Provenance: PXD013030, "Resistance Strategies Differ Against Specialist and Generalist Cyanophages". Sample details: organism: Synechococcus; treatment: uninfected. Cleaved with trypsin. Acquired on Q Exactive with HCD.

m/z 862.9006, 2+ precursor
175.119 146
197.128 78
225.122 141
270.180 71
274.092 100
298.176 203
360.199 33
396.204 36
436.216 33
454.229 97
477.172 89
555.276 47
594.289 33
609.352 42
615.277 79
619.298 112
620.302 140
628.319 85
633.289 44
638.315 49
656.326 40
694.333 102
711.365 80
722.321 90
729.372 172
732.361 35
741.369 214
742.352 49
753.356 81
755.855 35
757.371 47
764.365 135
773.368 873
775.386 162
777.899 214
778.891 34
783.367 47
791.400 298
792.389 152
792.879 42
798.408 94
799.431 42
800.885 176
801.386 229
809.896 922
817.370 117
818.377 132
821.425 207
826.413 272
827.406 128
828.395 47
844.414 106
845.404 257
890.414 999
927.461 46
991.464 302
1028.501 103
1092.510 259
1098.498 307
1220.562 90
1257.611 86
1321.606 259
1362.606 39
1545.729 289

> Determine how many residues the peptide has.
A total of 16 residues.

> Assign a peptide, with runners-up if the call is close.
[Acetyl]-M[Oxidation]LTTQTTPAGM[Oxidation]SAANR, probability 99%

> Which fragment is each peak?
890.414  y9
991.464  y10
826.413  y9-CH4SO
1092.510  y11
1321.606  y13
175.119  y1
817.370  b7-H2O
1220.562  y12
722.321  y7
1257.611  y13-CH4SO
615.277  b5-H2O
927.461  y10-CH4SO
633.289  b5
360.199  y3

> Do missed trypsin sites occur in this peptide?
There are none.

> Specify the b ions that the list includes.
b5.

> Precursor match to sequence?
Error in ppm: -0.2 (calculated m/z 862.9007).